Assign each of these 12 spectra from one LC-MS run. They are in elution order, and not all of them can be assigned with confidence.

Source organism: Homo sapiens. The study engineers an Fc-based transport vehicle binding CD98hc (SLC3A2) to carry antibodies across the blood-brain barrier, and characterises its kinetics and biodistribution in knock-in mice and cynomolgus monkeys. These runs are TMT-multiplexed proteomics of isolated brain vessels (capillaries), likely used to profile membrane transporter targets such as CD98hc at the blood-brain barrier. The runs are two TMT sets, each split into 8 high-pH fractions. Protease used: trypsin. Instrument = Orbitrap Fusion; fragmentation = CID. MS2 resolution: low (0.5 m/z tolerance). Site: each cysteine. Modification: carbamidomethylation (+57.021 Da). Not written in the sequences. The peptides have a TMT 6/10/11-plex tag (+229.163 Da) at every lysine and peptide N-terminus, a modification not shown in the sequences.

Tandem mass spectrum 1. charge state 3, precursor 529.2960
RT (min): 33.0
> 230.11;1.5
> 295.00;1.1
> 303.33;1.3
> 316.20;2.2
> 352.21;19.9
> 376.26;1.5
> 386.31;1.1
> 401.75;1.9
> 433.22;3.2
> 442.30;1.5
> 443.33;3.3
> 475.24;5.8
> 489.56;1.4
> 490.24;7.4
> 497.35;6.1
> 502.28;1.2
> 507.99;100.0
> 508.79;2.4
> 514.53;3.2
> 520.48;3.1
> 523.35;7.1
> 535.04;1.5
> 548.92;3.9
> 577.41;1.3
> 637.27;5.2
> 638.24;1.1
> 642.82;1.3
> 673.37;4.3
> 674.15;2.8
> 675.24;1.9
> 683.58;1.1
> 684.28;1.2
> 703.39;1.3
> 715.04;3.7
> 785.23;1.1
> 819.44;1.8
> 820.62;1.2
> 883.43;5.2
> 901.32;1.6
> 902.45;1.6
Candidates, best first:
1. RTTDVM[Oxidation]FGGK: very strong
Modifications: oxidation on M6; Protein's organism: Homo sapiens; Residues the ladder does not order: R1-D4, V5-M6, G9-K10
Marked peaks:
  352.21 b4²⁺
  433.22 y2
  475.24 b6²⁺
  490.24 y3
  523.35 prec-H2O³⁺
  548.92 b7²⁺
  637.27 y4
  638.24 y4 13C
  883.43 y6

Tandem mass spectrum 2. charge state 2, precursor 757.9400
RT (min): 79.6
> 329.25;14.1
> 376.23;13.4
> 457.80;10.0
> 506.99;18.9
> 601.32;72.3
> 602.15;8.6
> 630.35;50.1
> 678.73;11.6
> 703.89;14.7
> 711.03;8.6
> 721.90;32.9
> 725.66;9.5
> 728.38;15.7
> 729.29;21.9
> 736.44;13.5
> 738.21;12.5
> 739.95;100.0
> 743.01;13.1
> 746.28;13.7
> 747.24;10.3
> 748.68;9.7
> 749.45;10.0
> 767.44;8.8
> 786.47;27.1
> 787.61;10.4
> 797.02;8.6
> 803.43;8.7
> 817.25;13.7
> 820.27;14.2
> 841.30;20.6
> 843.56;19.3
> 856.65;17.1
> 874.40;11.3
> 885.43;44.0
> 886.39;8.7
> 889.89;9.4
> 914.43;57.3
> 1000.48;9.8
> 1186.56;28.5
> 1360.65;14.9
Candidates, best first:
1. VWDVGQPGAK: very strong
Modifications: only the fixed ones; Protein's organism: Homo sapiens; Residues the ladder does not order: V4-Q6, P7-A9
Marked peaks:
  329.25 b1
  376.23 y1
  601.32 y4
  630.35 b3
  729.29 b4 or y5
  748.68 prec-H2O²⁺
  786.47 y6 or b5
  885.43 y7
  886.39 y7 13C
  914.43 b6
  1000.48 y8
  1186.56 y9

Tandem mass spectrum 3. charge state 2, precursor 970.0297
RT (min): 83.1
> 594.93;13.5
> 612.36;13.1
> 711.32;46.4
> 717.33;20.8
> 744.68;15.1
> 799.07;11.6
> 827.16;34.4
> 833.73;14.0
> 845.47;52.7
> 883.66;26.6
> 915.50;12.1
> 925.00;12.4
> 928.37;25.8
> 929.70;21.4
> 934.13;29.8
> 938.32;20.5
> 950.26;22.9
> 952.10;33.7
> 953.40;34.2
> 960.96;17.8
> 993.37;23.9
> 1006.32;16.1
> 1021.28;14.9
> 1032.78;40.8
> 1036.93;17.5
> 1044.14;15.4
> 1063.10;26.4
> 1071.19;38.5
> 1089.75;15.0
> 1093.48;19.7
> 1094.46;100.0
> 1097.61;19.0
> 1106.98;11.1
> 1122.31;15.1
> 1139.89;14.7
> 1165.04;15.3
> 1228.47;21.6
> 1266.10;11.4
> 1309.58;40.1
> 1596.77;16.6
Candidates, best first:
1. ISSISQPGNDFSTK: strong
Modifications: only the fixed ones; Protein's organism: Homo sapiens; Residues the ladder does not order: S2-I4, P7-D10, F11-K14
Marked peaks:
  612.36 b4-H2O
  711.32 y4
  717.33 b5
  799.07 y13²⁺
  845.47 b6
  960.96 prec-H2O²⁺
  1094.46 y8
  1228.47 b10
  1309.58 y10
  1596.77 y13

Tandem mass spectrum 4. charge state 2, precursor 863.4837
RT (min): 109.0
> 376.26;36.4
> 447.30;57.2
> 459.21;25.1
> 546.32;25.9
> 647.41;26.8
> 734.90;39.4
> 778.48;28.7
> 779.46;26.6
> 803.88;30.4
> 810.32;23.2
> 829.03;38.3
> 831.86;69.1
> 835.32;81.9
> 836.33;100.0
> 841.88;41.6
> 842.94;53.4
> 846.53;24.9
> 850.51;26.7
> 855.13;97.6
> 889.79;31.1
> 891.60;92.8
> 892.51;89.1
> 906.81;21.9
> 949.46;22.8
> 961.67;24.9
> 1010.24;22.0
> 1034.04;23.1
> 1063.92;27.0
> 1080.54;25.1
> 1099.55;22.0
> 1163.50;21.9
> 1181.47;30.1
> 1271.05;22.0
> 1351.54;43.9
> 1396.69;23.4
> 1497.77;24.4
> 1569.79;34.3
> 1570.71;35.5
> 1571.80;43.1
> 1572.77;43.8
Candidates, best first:
1. TQFNDIMTVAK: very strong
Modifications: only the fixed ones; Protein's organism: Homo sapiens; Residues the ladder does not order: T1-Q2, F3-D5
Marked peaks:
  376.26 y1
  447.30 y2
  459.21 b2
  546.32 y3
  647.41 y4
  778.48 y5
  835.32 b5
  891.60 y6
  1163.50 b8-NH3

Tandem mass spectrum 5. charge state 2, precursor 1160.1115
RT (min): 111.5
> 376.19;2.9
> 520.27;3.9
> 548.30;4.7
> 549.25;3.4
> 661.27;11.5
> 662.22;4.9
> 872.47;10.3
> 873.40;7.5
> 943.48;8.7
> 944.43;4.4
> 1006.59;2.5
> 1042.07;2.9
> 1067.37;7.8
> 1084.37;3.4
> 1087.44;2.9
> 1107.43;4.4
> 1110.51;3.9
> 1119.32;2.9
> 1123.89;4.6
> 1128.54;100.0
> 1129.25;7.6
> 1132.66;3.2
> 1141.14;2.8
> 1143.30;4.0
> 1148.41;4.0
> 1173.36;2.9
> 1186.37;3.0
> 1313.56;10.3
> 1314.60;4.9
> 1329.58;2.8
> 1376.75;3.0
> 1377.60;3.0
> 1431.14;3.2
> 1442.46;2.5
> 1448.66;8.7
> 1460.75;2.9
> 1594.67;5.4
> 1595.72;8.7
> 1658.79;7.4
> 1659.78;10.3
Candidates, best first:
1. GGGFLPM[Oxidation]TPMAAAPEGNVK: moderate
2. GGGFLPMTPM[Oxidation]AAAPEGNVK: very weak
The peaks do not settle the modification site.
Protein's organism: Homo sapiens
Marked peaks for the first candidate:
  376.19 y1
  520.27 a4
  548.30 b4
  661.27 b5
  662.22 b5 13C
  872.47 y6
  943.48 y7
  944.43 y7 13C
  1006.59 b8
  1313.56 y11
  1314.60 y11 13C
  1376.75 b12
  1377.60 b12 13C
  1658.79 y14

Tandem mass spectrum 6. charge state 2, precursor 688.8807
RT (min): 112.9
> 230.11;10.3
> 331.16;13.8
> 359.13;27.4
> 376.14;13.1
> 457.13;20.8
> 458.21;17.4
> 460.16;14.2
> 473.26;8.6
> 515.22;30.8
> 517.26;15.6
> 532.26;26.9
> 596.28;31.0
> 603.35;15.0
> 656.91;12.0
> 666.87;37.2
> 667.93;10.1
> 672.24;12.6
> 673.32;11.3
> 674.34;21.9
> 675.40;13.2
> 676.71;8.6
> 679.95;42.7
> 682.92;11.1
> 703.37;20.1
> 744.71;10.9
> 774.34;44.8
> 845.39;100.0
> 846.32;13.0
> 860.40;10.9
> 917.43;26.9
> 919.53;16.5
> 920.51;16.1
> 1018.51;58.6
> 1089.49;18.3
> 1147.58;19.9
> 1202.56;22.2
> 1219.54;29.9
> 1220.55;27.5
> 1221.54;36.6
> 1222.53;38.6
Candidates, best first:
1. ETGWAAPFLR: very strong
Modifications: only the fixed ones; Protein's organism: Homo sapiens; Residues the ladder does not order: P7-F8
Marked peaks:
  331.16 a1
  359.13 b1
  460.16 b2
  515.22 y4-NH3
  517.26 b3
  532.26 y4
  603.35 y5
  674.34 y6
  679.95 prec-H2O²⁺
  703.37 b4
  774.34 b5
  845.39 b6
  846.32 b6 13C
  860.40 y7
  917.43 y8
  1018.51 y9
  1089.49 b8
  1202.56 b9

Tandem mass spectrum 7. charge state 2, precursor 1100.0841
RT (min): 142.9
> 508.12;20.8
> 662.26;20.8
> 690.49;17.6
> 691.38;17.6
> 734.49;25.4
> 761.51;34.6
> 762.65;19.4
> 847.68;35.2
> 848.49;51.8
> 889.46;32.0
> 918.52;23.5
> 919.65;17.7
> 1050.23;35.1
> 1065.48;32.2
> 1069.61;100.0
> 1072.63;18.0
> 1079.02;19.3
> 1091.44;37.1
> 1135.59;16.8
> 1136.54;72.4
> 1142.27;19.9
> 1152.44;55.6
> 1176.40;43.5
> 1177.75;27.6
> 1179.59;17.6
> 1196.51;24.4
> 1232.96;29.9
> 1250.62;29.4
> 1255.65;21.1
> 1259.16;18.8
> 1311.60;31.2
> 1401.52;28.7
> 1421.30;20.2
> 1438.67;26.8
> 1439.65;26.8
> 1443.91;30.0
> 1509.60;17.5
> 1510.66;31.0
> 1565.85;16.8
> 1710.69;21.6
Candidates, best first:
1. IFTVAQMDDNSIQMK: strong
Modifications: only the fixed ones; Residues the ladder does not order: I1-V4, N10-K15
Marked peaks:
  662.26 a4
  690.49 b4
  761.51 b5
  762.65 b5 13C
  889.46 b6
  1091.44 prec-H2O²⁺
  1135.59 b8
  1179.59 y8
  1250.62 b9
  1438.67 y10
  1439.65 y10 13C
  1509.60 y11

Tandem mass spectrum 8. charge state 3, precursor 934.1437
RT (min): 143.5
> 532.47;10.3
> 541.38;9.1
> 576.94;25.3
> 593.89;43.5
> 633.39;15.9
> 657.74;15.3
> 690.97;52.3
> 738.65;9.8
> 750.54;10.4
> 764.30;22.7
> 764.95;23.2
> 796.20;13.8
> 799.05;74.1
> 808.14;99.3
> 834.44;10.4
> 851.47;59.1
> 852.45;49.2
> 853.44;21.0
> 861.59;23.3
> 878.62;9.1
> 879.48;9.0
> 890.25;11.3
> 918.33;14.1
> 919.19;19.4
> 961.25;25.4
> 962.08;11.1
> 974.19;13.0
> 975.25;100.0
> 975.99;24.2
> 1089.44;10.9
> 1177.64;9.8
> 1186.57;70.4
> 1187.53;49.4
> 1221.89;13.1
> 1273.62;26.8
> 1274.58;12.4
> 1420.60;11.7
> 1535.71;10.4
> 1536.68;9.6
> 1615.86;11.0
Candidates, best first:
1. APFQLHSAALDFSPPGTEVSALCR: strong
Modifications: only the fixed ones; Protein's organism: Homo sapiens; Residues the ladder does not order: A1-A8, P15-T17, E18-R24
Marked peaks:
  541.38 b8²⁺
  576.94 b9²⁺
  593.89 y11²⁺
  633.39 b10²⁺
  690.97 b11²⁺
  764.30 b12²⁺
  799.05 b13-H2O²⁺
  808.14 b13²⁺
  834.44 y7
  851.47 y16-H2O²⁺
  975.25 b17-H2O²⁺
  1089.44 y10
  1186.57 y11
  1187.53 y11 13C
  1273.62 y12
  1274.58 y12 13C
  1420.60 y13
  1535.71 y14
  1536.68 y14 13C

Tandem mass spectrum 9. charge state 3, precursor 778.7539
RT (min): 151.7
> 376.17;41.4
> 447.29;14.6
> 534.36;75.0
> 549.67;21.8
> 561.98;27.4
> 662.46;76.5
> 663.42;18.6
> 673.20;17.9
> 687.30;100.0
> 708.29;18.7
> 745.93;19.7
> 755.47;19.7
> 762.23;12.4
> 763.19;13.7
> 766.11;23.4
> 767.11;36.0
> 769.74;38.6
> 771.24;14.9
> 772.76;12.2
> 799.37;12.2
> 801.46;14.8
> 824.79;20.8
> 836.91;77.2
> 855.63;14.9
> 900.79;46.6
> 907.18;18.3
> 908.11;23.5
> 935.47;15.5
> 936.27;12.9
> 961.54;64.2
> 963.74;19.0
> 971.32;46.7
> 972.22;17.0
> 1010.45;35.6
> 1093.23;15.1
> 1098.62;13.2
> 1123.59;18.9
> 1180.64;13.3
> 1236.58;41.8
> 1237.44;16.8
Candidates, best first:
1. YQSESADLIHWLQSAK: very strong
Modifications: only the fixed ones; Protein's organism: Homo sapiens; Residues the ladder does not order: Y1-E4, S5-D7, W11-L12
Marked peaks:
  376.17 y1
  447.29 y2
  534.36 y3
  662.46 y4
  663.42 y4 13C
  687.30 b10²⁺
  772.76 prec-H2O³⁺
  799.37 y12²⁺
  836.91 b12²⁺
  900.79 b13²⁺
  935.47 b14-H2O²⁺
  961.54 y6
  971.32 y15²⁺ or b15-H2O²⁺
  1010.45 b7
  1098.62 y7
  1123.59 b8
  1236.58 b9
  1237.44 b9 13C

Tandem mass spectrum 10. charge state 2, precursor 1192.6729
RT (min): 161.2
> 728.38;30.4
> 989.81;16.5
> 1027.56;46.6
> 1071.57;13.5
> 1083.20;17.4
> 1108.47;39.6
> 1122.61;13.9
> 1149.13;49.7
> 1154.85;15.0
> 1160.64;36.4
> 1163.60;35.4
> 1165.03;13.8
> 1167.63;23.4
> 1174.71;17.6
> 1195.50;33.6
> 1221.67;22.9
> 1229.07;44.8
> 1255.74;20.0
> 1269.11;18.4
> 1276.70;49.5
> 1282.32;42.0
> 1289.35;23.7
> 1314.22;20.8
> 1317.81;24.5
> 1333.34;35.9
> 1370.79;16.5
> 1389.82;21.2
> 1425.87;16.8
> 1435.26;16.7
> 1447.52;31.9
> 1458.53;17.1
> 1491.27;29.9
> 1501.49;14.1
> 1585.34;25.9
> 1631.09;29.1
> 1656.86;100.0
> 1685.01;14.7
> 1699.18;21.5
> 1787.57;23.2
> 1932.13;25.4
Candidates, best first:
1. IQQEPGIILGPGSSTLFIER: weak
Marked peaks:
  728.38 b4
  1108.47 b8
  1163.60 y11
  1221.67 b9
  1276.70 y12
  1389.82 y13
  1656.86 y16

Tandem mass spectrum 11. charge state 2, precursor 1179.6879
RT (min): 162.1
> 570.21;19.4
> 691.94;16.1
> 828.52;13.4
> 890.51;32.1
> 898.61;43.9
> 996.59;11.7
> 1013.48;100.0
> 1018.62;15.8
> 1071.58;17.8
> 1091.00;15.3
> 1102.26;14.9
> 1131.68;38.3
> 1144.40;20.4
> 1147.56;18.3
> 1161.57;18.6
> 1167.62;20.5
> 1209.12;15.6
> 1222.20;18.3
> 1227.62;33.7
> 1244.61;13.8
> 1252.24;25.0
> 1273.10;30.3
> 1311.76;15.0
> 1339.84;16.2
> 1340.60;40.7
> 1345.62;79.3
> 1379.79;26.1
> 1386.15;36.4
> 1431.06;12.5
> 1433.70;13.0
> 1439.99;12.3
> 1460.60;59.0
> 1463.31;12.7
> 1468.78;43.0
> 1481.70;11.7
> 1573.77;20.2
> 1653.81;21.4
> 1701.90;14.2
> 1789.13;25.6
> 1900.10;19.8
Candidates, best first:
1. VLQSQLDTLLQGQESIK: very strong
Modifications: only the fixed ones; Protein's organism: Homo sapiens; Residues the ladder does not order: V1-Q3, G12-Q13, E14-K17
Marked peaks:
  570.21 b3
  890.51 y6
  898.61 b6
  996.59 b7-NH3
  1013.48 b7
  1018.62 y7
  1131.68 y8
  1227.62 b9
  1244.61 y9
  1340.60 b10
  1345.62 y10
  1460.60 y11
  1468.78 b11
  1573.77 y12
  1653.81 b13
  1701.90 y13
  1789.13 y14

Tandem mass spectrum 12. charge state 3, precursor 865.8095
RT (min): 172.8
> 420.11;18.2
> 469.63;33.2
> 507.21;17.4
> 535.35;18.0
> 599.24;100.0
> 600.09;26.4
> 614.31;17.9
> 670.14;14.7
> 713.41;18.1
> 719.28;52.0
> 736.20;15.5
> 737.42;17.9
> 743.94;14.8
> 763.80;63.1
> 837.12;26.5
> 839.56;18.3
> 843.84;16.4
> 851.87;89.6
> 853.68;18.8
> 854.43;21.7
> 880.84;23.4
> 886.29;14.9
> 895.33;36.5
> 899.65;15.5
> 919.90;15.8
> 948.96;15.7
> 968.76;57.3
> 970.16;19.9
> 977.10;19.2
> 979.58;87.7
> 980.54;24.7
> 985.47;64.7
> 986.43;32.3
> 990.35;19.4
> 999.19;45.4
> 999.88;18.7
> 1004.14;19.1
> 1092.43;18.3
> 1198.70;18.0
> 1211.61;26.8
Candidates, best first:
1. GLTIVGSVLEGTFLENHPQAQR: strong
Modifications: only the fixed ones; Protein's organism: Homo sapiens; Residues the ladder does not order: G1-I4, G6-L9, G11-F13, E15-N16, P18-Q21
Marked peaks:
  599.24 y5
  600.09 y5 13C
  614.31 b4
  713.41 b5
  736.20 y6
  763.80 y13²⁺
  839.56 b7-H2O
  979.58 y8
  980.54 y8 13C
  999.19 b17²⁺
  1092.43 y9
  1198.70 b10
  1211.61 b21²⁺